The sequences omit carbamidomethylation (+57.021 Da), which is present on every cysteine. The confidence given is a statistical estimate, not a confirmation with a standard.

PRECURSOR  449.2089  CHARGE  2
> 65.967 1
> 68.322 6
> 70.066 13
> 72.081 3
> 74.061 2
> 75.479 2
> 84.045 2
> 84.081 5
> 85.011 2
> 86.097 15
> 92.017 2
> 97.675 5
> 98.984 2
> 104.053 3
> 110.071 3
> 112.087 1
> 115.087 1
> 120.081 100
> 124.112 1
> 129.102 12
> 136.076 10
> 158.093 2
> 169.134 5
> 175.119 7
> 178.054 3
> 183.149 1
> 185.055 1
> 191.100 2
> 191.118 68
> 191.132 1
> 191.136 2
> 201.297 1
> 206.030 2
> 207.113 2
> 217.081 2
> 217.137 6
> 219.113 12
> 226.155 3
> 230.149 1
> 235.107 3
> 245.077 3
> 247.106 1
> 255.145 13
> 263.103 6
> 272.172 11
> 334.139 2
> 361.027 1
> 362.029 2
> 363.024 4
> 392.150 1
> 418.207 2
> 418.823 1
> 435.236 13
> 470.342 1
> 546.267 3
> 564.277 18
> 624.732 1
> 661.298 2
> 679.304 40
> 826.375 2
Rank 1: AFDEYPR, probability 99%
Formula: C41H56N10O13 | Precursor mass error: +0.5 ppm | Matched intensity: 76% | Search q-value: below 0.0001 | Precursor neutral mass: 896.403 Da | Residues whose order the peaks leave open: none
Assigned peaks:
mz,ion
70.066,imm P
84.045,imm E-H2O
112.087,imm R-NH3
120.081,imm F
136.076,imm Y
158.093,y1-NH3
175.119,y1
191.118,a2
217.081,int(DE-CO)
219.113,b2
235.107,int(FD-CO)
245.077,int(DE)
255.145,y2-NH3
263.103,int(FD)
272.172,y2
334.139,b3
418.207,y3-NH3
435.236,y3
546.267,y4-H2O
564.277,y4
661.298,y5-H2O
679.304,y5
826.375,y6

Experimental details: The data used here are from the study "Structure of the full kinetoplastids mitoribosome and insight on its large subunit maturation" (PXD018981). Species listed for the study: Leishmania tarentolae and Trypanosoma cruzi cruzi. Enzyme used for proteolysis: trypsin. These are HCD spectra acquired on Q Exactive.